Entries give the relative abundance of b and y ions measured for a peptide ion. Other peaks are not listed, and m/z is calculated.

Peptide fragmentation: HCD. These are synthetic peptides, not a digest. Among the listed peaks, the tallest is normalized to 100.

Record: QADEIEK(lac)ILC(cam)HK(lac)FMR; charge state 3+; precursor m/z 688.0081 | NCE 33
175.119[100] = y1
200.103[21] = b2
306.159[8] = y2
395.705[25] = y5²⁺
444.173[7] = b4
453.228[37] = y3
653.344[38] = y4
790.403[68] = y5

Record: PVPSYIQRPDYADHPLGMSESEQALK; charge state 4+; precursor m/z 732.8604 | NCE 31
147.113[23] = y1
197.128[62] = b2
260.197[7] = y2
331.234[5] = y3
338.187[4] = y6²⁺
381.213[3] = b4
459.293[4] = y4
471.264[1] = b8²⁺
514.580[1] = y14³⁺
538.259[1] = y15³⁺
540.255[1] = y10²⁺
547.267[1] = b14³⁺
577.304[3] = b10²⁺
588.335[1] = y5
596.798[1] = y11²⁺
636.320[2] = b17³⁺
645.324[22] = y12²⁺
675.367[4] = y6
694.354[1] = b12²⁺
713.853[5] = y13²⁺
758.027[3] = y20³⁺
771.367[13] = y14²⁺
795.722[4] = y21³⁺
804.410[4] = y7
806.885[1] = y15²⁺
820.397[1] = b14²⁺
850.076[7] = y22³⁺
868.923[1] = b15²⁺
879.087[8] = y23³⁺
888.417[7] = y16²⁺
891.442[26] = y8
911.438[100] = y24³⁺
944.460[4] = y25³⁺
994.457[2] = y18²⁺
1022.482[5] = y9
1038.573[1] = b9
1063.012[1] = b19²⁺
1072.507[1] = y19²⁺
1079.504[23] = y10
1136.537[2] = y20²⁺
1153.600[6] = b10
1192.588[7] = y11
1193.079[2] = y21²⁺
1274.610[3] = y22²⁺
1289.641[20] = y12
1316.663[1] = b11
1318.126[2] = y23²⁺
1426.699[1] = y13
1612.764[1] = y15

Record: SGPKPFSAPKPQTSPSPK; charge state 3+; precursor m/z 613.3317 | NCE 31
145.061[1] = b2
147.113[7] = y1
242.114[2] = b3
244.166[8] = y2
331.198[1] = y3
370.208[1] = b4
421.224[2] = y8²⁺
428.250[4] = y4
485.272[1] = y9²⁺
533.798[3] = y10²⁺
547.803[1] = b11²⁺
612.833[9] = y12²⁺
614.330[100] = b6
616.330[1] = y6
662.356[2] = b13²⁺
686.367[1] = y13²⁺
701.362[1] = b7
734.893[4] = y14²⁺
744.389[1] = y7
754.399[1] = b15²⁺
772.399[6] = b8
797.915[2] = b16²⁺
841.441[12] = y8
869.452[3] = b9
969.536[1] = y9
997.547[1] = b10
1066.589[2] = y10

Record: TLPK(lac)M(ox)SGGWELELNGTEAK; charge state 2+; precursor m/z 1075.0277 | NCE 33
147.113[44] = y1
215.139[26] = b2
218.150[70] = y2
312.192[8] = b3
347.193[28] = y3
448.240[21] = y4
505.262[81] = y5
512.308[11] = b4
619.305[100] = y6
732.389[96] = y7
861.431[79] = y8
967.962[18] = y17²⁺
974.515[51] = y9
1024.504[11] = y18²⁺
1046.498[34] = b9
1103.558[58] = y10
1289.637[23] = y11
1346.659[21] = y12
1403.680[40] = y13
1490.712[51] = y14
1637.748[19] = y15

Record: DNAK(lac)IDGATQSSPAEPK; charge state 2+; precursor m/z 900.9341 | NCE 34
147.113[13] = y1
230.077[50] = b2
244.166[83] = y2
301.114[49] = b3
373.208[11] = y3
444.245[3] = y4
501.230[46] = b4
541.298[75] = y5
614.314[7] = b5
628.330[20] = y6
715.362[22] = y7
786.363[1] = b7
843.421[11] = y8
944.468[33] = y9
958.448[2] = b9
1015.505[11] = y10
1072.527[47] = y11
1187.554[100] = y12
1300.638[70] = y13
1500.754[8] = y14
1571.791[1] = y15

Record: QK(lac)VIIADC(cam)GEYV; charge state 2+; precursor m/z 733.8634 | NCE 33
118.086[6] = y1
281.150[100] = y2
329.182[34] = b2
363.231[16] = b6²⁺
420.745[6] = b7²⁺
428.250[45] = b3
541.334[67] = b4
654.419[57] = b5
725.456[29] = b6
840.483[24] = b7
1057.535[5] = b9

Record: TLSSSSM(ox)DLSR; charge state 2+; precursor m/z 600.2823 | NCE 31
175.119[53] = y1
215.139[70] = b2
262.151[10] = y2
302.171[14] = b3
319.152[1] = y5²⁺
362.668[2] = y6²⁺
375.235[15] = y3
389.203[1] = b4
406.184[2] = y7²⁺
449.700[2] = y8²⁺
490.262[6] = y4
493.216[2] = y9²⁺
549.758[7] = y10²⁺
637.297[6] = y5
724.329[15] = y6
811.361[22] = y7
898.393[19] = y8
985.425[100] = y9
1098.510[1] = y10

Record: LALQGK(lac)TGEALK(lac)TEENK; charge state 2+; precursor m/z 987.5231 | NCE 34
147.113[100] = y1
185.128[96] = b2
261.156[39] = y2
298.213[41] = b3
519.241[43] = y4
620.289[88] = y5
820.405[69] = y6
933.489[28] = y7
1004.526[29] = y8
1190.590[47] = y10
1291.638[72] = y11